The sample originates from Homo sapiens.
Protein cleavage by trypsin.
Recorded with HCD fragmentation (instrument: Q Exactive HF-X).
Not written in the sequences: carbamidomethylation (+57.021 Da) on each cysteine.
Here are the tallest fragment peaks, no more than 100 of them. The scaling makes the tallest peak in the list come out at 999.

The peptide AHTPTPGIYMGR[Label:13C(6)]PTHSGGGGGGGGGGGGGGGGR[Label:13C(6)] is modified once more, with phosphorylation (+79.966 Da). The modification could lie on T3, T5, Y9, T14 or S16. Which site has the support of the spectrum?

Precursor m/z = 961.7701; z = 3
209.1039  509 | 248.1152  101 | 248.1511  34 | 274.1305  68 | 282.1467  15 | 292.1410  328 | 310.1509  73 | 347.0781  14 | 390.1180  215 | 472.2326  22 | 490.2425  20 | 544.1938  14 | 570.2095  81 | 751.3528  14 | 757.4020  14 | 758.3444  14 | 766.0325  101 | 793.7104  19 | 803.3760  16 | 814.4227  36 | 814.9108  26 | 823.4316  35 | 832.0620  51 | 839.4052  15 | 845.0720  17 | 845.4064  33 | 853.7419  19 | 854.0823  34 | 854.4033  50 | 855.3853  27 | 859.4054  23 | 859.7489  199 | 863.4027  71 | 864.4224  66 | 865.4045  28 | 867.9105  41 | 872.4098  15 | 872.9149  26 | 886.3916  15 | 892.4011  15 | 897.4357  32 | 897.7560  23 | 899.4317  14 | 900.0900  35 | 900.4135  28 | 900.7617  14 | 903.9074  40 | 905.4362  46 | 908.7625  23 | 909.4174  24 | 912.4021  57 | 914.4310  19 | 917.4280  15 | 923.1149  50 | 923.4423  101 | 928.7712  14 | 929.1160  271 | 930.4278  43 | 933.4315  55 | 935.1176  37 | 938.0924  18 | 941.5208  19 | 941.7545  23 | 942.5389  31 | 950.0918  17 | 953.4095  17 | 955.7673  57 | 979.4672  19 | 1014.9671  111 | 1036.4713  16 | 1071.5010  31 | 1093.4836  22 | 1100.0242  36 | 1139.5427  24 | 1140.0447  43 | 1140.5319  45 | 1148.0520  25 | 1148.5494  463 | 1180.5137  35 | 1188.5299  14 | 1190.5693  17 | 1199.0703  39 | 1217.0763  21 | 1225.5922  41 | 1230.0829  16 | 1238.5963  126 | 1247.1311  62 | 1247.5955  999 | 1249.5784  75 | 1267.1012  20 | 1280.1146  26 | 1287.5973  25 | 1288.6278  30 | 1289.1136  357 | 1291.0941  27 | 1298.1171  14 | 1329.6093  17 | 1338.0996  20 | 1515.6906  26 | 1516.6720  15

The residue carrying it is T3: AHT[Phospho]PTPGIYMGR[Label:13C(6)]PTHSGGGGGGGGGGGGGGGGR[Label:13C(6)]. Localization to T3 is in line with b3 at 390.1180, y29 2+ at 1199.0703 and y30 2+ at 1247.5955; localization to T5 is not. Ion(s) b3 at 390.1180, y28 2+ at 1148.5494 and y30 2+ at 1247.5955: match for T3, no match for Y9. T3 accounts for b3 at 390.1180, y28 2+ at 1148.5494 and y30 2+ at 1247.5955, which T14 cannot do.

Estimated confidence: high
Identified fragments: b2 209.1039, b3-H3PO4 292.1410, b3 390.1180, b5-H3PO4 490.2425, b5-H2O 570.2095, y11 751.3528, b8-H3PO4 757.4020, y21 2+ 758.3444, y30 3+ 832.0620, y22 2+ 839.4052, b8 855.3853, y23-NH3 2+ 859.4054, y13 865.4045, y23 2+ 867.9105, y31 3+ 892.4011, prec-H3PO4 3+ 929.1160, y24 2+ 933.4315, y32 3+ 938.0924, prec-H2O 3+ 955.7673, y25 2+ 1014.9671, y16 1036.4713, y26 2+ 1071.5010, y17 1093.4836, y27 2+ 1100.0242, y28-H2O 2+ 1139.5427, y28-NH3 2+ 1140.0447, y28 2+ 1148.5494, y18 1180.5137, y29-NH3 2+ 1190.5693, y29 2+ 1199.0703, y30-H2O 2+ 1238.5963, y30 2+ 1247.5955, y31-H3PO4 2+ 1289.1136, y31-NH3 2+ 1329.6093, y31 2+ 1338.0996, y21 1515.6906